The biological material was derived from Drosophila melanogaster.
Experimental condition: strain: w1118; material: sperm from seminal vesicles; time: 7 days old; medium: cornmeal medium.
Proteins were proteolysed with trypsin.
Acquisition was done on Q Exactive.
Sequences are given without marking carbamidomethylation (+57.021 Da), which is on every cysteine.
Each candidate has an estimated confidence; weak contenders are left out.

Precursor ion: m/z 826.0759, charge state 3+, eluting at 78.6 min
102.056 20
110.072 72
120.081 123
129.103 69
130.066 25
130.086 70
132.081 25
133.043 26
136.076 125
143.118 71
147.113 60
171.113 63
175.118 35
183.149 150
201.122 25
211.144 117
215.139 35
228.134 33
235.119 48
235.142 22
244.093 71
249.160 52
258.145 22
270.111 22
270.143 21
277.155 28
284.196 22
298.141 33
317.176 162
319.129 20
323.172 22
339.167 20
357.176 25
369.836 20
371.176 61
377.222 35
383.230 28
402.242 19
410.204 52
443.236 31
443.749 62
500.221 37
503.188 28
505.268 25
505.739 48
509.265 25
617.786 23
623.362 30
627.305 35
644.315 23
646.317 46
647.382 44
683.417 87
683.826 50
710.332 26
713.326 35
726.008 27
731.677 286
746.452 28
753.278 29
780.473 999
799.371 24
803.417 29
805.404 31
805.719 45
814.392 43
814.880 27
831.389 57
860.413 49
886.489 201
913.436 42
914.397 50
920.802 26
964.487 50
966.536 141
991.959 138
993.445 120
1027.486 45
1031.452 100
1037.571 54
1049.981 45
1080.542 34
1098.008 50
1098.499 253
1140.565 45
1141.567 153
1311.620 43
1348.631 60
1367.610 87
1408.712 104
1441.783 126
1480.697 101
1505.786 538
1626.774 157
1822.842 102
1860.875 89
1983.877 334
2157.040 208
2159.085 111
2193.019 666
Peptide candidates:
1. GLIPLCENVIGCNSFRPGDMVK (confidence 90%)
PTMs: only the fixed ones | Molecular formula: C106H174N30O32S3 | Calculated monoisotopic mass: 2475.2073 Da | Mass error: -0.6 ppm | Explained intensity: 24% | Cleavages seen: 10 of 21 | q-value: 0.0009 | Order not fixed by the main ion series: G1-L2, P4-L5, E7-V9, G11-R16, G18-D19, M20-V21
Assigned peaks:
Imm-E: 102.056
Imm-F: 120.081
y1-H2O+: 129.103
y1-NH3+: 130.086
Imm-C(cam): 133.043
a2+: 143.118
y1+: 147.113
b2+: 171.113
b3+: 284.196
y3+: 377.222
y6+: 646.317
y19+++: 731.677
b17++: 964.487
y17++: 991.959
y12+: 1367.610
y13+: 1480.697
y16+: 1822.842
y19+: 2193.019